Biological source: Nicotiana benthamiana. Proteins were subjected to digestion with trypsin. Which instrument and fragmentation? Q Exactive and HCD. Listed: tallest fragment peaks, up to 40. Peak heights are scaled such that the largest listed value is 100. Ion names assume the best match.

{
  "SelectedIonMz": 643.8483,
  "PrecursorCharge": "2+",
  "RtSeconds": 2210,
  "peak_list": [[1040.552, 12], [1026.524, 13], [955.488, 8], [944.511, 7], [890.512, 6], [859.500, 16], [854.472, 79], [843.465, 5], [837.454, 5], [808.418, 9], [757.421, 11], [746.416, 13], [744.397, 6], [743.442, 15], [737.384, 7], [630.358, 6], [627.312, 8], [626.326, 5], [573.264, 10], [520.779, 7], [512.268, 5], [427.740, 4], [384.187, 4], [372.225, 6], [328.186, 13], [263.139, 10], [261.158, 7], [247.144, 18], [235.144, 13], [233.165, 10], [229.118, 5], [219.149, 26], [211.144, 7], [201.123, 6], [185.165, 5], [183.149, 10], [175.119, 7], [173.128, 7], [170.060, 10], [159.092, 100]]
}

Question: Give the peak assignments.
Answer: W immonium at 159.092; PL-CO internal at 183.149; PL internal at 211.144; a2 at 219.149; b2 at 247.144; y2 at 261.158; PTNA internal at 384.187; y8 2+ at 427.740; b4-H2O at 512.268; y9 2+ at 520.779; y6-H2O at 626.326; y6-NH3 at 627.312; y7 at 757.421; y8-NH3 at 837.454; y8 at 854.472; y9 at 1040.552

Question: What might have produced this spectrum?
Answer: VFWPLPTNANK
Estimated confidence: 99%

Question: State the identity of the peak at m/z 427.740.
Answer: m/z 427.740 is labelled y8 2+, which refers to the last 8 residues (PLPTNANK), charge 2+.

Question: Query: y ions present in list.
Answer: y2, y7, y8 and y9.

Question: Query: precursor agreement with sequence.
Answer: The theoretical value, m/z 643.8482, yields a relative error of +0.1 ppm.

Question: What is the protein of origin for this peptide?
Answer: Uncharacterized protein LOC104245497 (LOC104245497, A0A1U7YJK2, Nicotiana sylvestris), residues 230 to 240 (other genes whose proteins hold it: 3).